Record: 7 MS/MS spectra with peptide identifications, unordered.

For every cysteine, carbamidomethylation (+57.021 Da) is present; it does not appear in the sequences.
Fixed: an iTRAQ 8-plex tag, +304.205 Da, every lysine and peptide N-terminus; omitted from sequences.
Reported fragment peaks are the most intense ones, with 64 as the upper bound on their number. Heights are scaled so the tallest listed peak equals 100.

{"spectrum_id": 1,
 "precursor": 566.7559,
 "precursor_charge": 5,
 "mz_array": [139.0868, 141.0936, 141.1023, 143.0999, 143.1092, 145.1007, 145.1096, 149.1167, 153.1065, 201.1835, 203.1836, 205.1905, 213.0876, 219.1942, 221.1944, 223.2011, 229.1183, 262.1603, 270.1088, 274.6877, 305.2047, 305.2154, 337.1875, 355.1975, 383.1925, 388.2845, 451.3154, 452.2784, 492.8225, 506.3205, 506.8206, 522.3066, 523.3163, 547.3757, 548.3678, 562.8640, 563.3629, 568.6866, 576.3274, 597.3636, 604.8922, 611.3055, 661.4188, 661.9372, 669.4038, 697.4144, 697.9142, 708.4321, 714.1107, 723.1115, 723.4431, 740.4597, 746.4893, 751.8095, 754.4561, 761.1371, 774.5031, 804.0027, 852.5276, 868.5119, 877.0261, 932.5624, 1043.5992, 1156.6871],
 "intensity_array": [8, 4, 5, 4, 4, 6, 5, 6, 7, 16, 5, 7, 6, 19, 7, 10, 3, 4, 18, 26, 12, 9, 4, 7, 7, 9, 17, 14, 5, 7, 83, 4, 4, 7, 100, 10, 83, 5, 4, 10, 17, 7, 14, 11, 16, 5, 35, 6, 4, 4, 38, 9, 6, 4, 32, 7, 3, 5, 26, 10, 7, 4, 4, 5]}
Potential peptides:
1. FAGKLPDGLLDKLPK with an M+1 precursor (99%)
Bonds covered: 13 of 14
Labelled peaks: 548.3678 y2; 506.8206 b4++; 563.3629 b5++; 723.4431 b12+++; 697.9142 b8++; 754.4561 b9++; 852.5276 y10++; 274.6877 y2++; 270.1088 int. PDG; 604.8922 y5++; 451.3154 y1; 669.4038 b7++; 452.2784 b1; 661.4188 int. LDK; 868.5119 b11++; 305.2154 tag ion; 547.3757 y4++; 611.3055 int. PDGLLD; 383.1925 int. LPDG; 761.1371 b13+++; 213.0876 int. PD; 746.4893 y8++; 568.6866 y10+++; 804.0027 y9++; 523.3163 b2; 774.5031 int. LLDK; 229.1183 int. LD

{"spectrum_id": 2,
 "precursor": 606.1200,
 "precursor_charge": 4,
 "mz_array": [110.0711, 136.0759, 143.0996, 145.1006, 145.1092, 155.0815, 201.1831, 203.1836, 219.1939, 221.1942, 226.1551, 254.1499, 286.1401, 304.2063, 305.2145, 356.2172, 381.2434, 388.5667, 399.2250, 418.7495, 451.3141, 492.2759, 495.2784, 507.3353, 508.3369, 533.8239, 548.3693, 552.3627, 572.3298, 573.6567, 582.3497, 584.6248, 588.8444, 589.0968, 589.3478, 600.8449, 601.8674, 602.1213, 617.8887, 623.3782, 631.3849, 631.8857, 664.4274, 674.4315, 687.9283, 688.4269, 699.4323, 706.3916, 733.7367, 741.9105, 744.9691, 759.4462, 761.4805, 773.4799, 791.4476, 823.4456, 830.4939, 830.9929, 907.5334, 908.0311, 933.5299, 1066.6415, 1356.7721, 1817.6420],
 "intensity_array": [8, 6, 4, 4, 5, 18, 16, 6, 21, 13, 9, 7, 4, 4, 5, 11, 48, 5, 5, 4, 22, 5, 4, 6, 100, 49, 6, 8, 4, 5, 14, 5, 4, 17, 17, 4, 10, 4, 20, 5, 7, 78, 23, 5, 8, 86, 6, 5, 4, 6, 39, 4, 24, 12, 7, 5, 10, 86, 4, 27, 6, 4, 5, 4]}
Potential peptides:
1. TKNNPVLIGDPGVGK (99%)
Bonds covered: 11 of 14
Labelled peaks: 508.3369 y2; 688.4269 b7++; 830.9929 b10++; 631.8857 b6++; 533.8239 b4++; 381.2434 y5++; 744.9691 b8++; 908.0311 b12++; 761.4805 y5; 664.4274 y4; 451.3141 y1; 155.0815 int. PG; 582.3497 b5++; 773.4799 b9++; 601.8674 p-NH3++++; 254.1499 int. PGV; 933.5299 y7; 623.3782 b6-NH3++; 399.2250 int. LIGD; 305.2145 tag ion; 602.1213 p-NH3++++ isotope; 286.1401 int. IGD; 1066.6415 b4; 304.2063 y3++

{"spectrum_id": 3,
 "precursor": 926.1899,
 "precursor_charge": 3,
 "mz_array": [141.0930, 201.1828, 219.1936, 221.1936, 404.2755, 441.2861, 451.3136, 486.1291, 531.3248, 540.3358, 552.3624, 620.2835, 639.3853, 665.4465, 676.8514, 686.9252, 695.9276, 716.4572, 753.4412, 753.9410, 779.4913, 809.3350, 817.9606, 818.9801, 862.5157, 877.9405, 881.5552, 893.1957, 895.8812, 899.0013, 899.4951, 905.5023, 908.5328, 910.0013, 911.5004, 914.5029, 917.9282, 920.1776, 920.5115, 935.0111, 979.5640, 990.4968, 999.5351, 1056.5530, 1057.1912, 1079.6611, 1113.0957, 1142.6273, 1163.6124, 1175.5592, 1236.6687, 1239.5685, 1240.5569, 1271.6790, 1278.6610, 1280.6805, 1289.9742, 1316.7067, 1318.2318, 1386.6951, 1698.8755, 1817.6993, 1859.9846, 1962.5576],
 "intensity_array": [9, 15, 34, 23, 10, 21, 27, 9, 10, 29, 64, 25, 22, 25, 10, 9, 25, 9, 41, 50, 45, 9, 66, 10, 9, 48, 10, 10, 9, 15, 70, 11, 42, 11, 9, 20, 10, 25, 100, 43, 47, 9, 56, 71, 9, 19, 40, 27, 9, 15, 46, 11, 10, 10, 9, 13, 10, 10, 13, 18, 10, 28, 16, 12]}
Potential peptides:
1. KGSPTPTLDEYAENITK (99%)
Bonds covered: 12 of 16
Labelled peaks: 920.5115 p-NH3+++; 1056.5530 b14++; 899.4951 b11++; 817.9606 b10++; 552.3624 y2; 999.5351 b13++; 753.9410 b9++ isotope; 979.5640 y6; 779.4913 y4; 935.0111 b12++; 908.5328 y5; 753.4412 b9++; 1113.0957 b15++; 540.3358 b5++; 451.3136 y1; 1142.6273 y7; 920.1776 p-H2O+++; 695.9276 b8++; 665.4465 y3; 639.3853 b7++; 441.2861 b3++; 1079.6611 b5; 1386.6951 y9; 881.5552 b3; 531.3248 b5-H2O++; 1271.6790 y8; 1163.6124 b16++; 686.9252 b8-H2O++

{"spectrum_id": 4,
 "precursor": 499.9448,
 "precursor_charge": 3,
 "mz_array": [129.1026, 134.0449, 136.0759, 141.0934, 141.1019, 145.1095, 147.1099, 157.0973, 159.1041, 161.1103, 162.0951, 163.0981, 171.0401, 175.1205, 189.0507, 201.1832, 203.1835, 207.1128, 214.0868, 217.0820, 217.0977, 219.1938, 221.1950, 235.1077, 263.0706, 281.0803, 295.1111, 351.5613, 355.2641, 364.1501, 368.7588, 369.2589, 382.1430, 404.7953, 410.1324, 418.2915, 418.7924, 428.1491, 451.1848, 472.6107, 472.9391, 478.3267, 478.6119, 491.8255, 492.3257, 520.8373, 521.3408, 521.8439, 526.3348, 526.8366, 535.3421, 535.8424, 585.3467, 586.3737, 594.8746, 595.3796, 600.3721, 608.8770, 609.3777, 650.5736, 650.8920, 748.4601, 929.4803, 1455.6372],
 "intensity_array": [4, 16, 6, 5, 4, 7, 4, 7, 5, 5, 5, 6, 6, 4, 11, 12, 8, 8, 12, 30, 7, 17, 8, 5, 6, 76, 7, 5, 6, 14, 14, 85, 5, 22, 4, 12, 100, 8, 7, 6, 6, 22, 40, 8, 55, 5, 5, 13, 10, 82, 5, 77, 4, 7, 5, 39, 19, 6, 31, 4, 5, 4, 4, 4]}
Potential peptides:
1. KVFSFM(+15.99)D (99%)
Bonds covered: 6 of 6
Labelled peaks: 418.7924 b2++; 369.2589 b1++; 526.8366 b4-H2O++; 535.8424 b4++; 281.0803 y2; 492.3257 b3++; 478.6119 p-CH4SO+++; 609.3777 b5++; 217.0820 y2-CH4SO; 600.3721 b5-H2O++; 134.0449 y1; 364.1501 y3-CH4SO; 428.1491 y3; 207.1128 int. FS-CO; 295.1111 int. FM(+15.99); 451.1848 y4-CH4SO; 217.0977 int. FS-H2O; 263.0706 y2-H2O; 235.1077 int. FS; 382.1430 int. SFM(+15.99); 410.1324 y3-H2O

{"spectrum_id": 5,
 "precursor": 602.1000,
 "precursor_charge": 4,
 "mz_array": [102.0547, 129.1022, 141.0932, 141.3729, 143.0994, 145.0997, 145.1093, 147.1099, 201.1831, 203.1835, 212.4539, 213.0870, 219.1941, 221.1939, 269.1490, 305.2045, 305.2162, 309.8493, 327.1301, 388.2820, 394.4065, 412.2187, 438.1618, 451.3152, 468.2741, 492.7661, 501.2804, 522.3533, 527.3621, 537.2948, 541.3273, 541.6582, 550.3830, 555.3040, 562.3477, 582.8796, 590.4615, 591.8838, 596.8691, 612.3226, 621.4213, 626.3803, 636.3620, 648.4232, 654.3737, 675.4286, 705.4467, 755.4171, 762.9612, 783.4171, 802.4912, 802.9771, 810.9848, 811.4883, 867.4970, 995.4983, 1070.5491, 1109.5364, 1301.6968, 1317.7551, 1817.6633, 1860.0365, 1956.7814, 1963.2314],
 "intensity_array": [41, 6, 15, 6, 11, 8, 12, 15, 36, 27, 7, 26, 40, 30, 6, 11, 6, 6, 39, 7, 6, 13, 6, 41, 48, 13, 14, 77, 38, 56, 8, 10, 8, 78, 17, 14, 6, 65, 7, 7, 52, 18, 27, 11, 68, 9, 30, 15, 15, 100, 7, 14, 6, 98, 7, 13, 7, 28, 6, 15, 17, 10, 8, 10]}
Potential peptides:
1. YSVEPDNIEKVAK with an M+1 precursor (99%)
Bonds covered: 12 of 12
Labelled peaks: 783.4171 b4; 811.4883 y9++; 555.3040 b2; 522.3533 y2; 654.3737 b3; 591.8838 y5++; 537.2948 b2-H2O; 621.4213 y3; 468.2741 b1; 451.3152 y1; 102.0547 immonium E; 327.1301 int. PDN; 527.3621 y4++; 705.4467 y7++; 1109.5364 b7; 636.3620 b3-H2O; 213.0870 int. PD; 626.3803 a3; 562.3477 int. EK; 762.9612 y8++; 755.4171 a4; 582.8796 y5-H2O++; 802.9771 y9-NH3++; 995.4983 b6; 648.4232 y6++; 541.6582 y9+++ isotope; 675.4286 int. IEK; 541.3273 y9+++; 867.4970 y10-NH3++; 305.2162 tag ion

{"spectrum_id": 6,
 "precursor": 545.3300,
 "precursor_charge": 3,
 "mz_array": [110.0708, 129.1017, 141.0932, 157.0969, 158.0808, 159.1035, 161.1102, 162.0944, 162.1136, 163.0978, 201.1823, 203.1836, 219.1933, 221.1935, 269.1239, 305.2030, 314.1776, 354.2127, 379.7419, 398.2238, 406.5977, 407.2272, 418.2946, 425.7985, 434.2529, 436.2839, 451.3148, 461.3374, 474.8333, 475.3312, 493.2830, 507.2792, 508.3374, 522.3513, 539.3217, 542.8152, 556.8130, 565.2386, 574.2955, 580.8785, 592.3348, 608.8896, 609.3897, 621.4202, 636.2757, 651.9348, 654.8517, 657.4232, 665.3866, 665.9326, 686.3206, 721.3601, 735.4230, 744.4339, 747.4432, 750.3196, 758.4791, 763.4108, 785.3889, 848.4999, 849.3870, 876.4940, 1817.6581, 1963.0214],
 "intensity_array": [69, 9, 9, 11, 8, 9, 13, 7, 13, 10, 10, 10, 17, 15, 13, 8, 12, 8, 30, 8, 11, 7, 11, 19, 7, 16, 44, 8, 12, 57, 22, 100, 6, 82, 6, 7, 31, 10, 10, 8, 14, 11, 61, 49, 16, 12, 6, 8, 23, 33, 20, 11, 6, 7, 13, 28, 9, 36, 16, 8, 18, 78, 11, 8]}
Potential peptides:
1. ELSELHVAK (99%)
Bonds covered: 6 of 8
Labelled peaks: 507.2792 b6++; 522.3513 y2; 876.4940 b5; 110.0708 immonium H; 621.4202 y3; 451.3148 y1; 763.4108 b4; 556.8130 b7++; 379.7419 y4++; 436.2839 y5++; 592.3348 b8++; 758.4791 y4; 848.4999 a5; 434.2529 b1; 735.4230 a4; 539.3217 p-H2O+++

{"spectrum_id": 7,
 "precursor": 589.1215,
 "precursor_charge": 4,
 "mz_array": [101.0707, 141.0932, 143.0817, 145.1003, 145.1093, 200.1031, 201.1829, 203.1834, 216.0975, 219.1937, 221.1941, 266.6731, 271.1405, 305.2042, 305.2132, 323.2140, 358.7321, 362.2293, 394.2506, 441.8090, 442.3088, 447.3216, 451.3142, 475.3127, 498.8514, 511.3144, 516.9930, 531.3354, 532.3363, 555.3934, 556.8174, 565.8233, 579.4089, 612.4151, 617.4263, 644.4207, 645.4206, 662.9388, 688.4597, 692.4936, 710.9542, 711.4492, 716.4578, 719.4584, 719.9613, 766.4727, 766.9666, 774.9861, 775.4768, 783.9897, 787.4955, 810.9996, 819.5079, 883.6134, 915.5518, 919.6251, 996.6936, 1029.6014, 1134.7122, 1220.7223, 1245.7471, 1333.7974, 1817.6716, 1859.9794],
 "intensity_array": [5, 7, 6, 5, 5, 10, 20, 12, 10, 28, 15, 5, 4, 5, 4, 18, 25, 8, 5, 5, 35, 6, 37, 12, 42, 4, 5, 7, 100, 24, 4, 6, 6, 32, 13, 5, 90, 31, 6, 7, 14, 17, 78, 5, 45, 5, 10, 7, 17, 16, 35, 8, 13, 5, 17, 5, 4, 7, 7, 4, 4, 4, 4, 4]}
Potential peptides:
1. GLGLAAQNTNLLKK (99%)
Bonds covered: 13 of 13
Labelled peaks: 532.3363 b3; 645.4206 b4; 716.4578 b5; 719.9613 y7++; 498.8514 y3++; 451.3142 y1; 442.3088 y2++; 787.4955 b6; 612.4151 y5++; 662.9388 y6++; 555.3934 y4++; 775.4768 y8-NH3++; 711.4492 y7-NH3++; 915.5518 b7; 783.9897 y8++; 710.9542 y7-H2O++; 819.5079 y9++; 617.4263 a4; 475.3127 b2; 216.0975 int. NT; 200.1031 int. AQ; 362.2293 b1; 810.9996 y9-NH3++; 1029.6014 b8; 774.9861 y8-H2O++; 447.3216 a2; 143.0817 int. AA; 688.4597 a5; 883.6134 y2; 101.0707 immonium Q; 996.6936 y3; 271.1405 int. AAQ; 305.2132 tag ion

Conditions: Taxonomy: Phaeodactylum tricornutum. The instrument used was LTQ Orbitrap Velos.